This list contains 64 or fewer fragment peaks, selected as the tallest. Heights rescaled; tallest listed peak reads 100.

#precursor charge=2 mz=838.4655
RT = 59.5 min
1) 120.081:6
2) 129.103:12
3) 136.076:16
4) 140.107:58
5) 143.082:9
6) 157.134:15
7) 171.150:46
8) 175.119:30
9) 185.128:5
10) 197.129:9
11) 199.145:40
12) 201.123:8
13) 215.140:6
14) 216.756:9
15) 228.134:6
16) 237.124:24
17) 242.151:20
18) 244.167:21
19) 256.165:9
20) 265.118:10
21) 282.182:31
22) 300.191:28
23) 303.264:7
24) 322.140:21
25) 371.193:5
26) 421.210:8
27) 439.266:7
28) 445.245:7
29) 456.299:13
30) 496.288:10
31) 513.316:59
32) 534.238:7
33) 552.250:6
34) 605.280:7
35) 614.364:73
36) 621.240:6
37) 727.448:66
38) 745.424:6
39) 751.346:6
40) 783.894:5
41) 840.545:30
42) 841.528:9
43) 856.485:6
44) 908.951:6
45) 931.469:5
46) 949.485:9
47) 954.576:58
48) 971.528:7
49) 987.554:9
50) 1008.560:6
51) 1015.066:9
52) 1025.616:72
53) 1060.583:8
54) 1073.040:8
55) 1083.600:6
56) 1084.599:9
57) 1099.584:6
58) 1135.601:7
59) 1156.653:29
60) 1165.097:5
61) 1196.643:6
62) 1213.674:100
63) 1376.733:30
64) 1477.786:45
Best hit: VVTYGMANLLTGPK(prop)R (confidence 0.90)
Modifications: propionylation on K14 | Calculated monoisotopic mass: 1674.9127 Da | Share of listed intensity explained: 71% | Bond coverage: 11 of 14 | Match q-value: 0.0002 | Protein match: Synaptic vesicle membrane protein VAT-1 homolog (VAT1, Q99536) | Residues: 282-296 | Species: Homo sapiens | Observed mass: 1674.916 Da | Residues whose order the peaks leave open: N8-L9, P13-K14
Annotation: 175.119 -> y1; 456.299 -> y3; 513.316 -> y4; 614.364 -> y5; 727.448 -> y6; 954.576 -> y8; 1025.616 -> y9; 1156.653 -> y10; 1213.674 -> y11; 1376.733 -> y12; 1477.786 -> y13; 199.145 -> b2; 300.191 -> b3; 949.485 -> b9; 439.266 -> y3-NH3; 496.288 -> y4-NH3; 1196.643 -> y11-NH3; 282.182 -> b3-H2O; 445.245 -> b4-H2O; 931.469 -> b9-H2O; 171.150 -> a2; 197.129 -> internal-LT-H2O; 201.123 -> internal-VT; 215.140 -> internal-LT; 228.134 -> internal-NL; 237.124 -> internal-TY-CO; 265.118 -> internal-TY; 322.140 -> internal-TYG; 421.210 -> internal-VTYG; 136.076 -> imm. Y

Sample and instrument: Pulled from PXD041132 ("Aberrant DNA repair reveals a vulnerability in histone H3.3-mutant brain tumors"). The sample was taken from Homo sapiens. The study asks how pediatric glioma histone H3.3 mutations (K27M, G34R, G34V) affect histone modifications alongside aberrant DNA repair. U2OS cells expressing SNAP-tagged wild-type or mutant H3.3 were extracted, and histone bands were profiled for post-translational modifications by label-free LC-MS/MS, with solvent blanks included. Sample details: strain: U2OS; material: cells (histone gel bands from total extract). Peptides were produced with trypsin as the protease. Spectra were recorded on Q Exactive HF using HCD fragmentation.